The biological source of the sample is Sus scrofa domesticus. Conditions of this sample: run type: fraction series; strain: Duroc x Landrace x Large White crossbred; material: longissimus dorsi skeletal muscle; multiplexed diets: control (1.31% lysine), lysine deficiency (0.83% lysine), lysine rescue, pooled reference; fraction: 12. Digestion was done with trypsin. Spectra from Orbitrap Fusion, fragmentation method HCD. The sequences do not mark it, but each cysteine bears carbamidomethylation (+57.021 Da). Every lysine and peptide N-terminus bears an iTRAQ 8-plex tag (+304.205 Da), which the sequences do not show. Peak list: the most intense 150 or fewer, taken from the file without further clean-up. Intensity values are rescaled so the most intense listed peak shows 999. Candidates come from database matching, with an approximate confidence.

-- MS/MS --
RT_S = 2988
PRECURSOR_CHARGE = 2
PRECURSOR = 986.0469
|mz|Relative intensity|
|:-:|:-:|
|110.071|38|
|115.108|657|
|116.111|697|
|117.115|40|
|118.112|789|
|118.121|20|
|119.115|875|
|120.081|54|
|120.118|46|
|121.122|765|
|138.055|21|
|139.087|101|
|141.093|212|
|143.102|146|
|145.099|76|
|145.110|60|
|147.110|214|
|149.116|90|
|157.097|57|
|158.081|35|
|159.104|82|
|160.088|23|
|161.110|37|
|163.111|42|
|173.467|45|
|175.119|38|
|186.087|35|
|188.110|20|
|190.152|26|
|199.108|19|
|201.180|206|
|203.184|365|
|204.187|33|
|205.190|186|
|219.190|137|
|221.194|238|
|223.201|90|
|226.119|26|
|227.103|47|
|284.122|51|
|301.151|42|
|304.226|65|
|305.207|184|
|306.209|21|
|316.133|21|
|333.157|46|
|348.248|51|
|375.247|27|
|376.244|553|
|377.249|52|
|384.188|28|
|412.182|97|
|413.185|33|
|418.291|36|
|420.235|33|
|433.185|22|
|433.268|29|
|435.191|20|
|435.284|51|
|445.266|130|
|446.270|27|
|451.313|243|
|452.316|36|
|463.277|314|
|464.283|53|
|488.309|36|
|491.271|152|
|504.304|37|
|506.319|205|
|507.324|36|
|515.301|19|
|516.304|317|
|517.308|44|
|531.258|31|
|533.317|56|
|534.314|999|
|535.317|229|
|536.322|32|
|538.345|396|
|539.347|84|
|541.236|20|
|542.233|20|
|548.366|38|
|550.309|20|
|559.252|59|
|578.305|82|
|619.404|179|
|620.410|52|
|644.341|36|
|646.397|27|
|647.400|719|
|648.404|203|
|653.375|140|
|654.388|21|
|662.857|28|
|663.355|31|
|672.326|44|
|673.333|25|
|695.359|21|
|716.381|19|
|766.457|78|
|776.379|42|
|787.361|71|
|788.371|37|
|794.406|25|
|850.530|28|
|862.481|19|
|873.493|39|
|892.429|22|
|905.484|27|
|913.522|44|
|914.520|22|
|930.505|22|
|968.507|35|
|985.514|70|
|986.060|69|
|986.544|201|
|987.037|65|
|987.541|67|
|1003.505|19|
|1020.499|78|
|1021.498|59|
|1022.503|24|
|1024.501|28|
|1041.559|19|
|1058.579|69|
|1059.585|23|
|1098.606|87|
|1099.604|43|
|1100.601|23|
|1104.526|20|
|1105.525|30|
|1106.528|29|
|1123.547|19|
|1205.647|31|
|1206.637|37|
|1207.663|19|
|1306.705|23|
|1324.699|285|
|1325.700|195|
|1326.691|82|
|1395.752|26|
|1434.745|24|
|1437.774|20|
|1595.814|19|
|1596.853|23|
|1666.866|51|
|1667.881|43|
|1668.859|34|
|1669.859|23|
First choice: ASAIPEGQFIDSK - 0.99
Modifications: only the fixed ones
Formula: C74[13C]14H143N21[15N]2O27
Precursor mass error: -7.2 ppm
Specificity: one end was not made by the enzyme
Order not fixed by the main ion series: P5-E6
Ion assignments: 115.108 -> reporter ion | 116.111 -> reporter ion | 117.115 -> reporter ion | 118.112 -> reporter ion | 118.121 -> reporter ion | 119.115 -> reporter ion | 120.118 -> reporter ion | 121.122 -> reporter ion | 186.087 -> GQ internal | 199.108 -> PE-CO internal | 227.103 -> PE internal | 284.122 -> PEG internal | 333.157 -> GQF internal | 348.248 -> a1 | 376.244 -> b1 | 377.249 -> b1 isotope | 412.182 -> PEGQ internal | 413.185 -> PEGQ internal isotope | 435.284 -> a2 | 445.266 -> b2-H2O | 446.270 -> b2-H2O isotope | 451.313 -> y1 | 452.316 -> y1 isotope | 463.277 -> b2 | 464.283 -> b2 isotope | 506.319 -> a3 | 507.324 -> a3 isotope | 516.304 -> b3-H2O | 517.308 -> b3-H2O isotope | 534.314 -> b3 | 535.317 -> b3 isotope | 536.322 -> b3 2nd isotope | 538.345 -> y2 | 539.347 -> y2 isotope | 619.404 -> a4 | 620.410 -> a4 isotope | 647.400 -> b4 | 648.404 -> b4 isotope | 653.375 -> y3 | 662.857 -> y9++ | 663.355 -> y9++ isotope | 766.457 -> y4 | 873.493 -> b6 | 913.522 -> y5 | 914.520 -> y5 isotope | 930.505 -> b7 | 1041.559 -> b8-NH3 | 1058.579 -> b8 | 1059.585 -> b8 isotope | 1098.606 -> y7 | 1099.604 -> y7 isotope | 1100.601 -> y7 2nd isotope | 1205.647 -> b9 | 1306.705 -> y9-H2O | 1324.699 -> y9 | 1325.700 -> y9 isotope | 1437.774 -> y10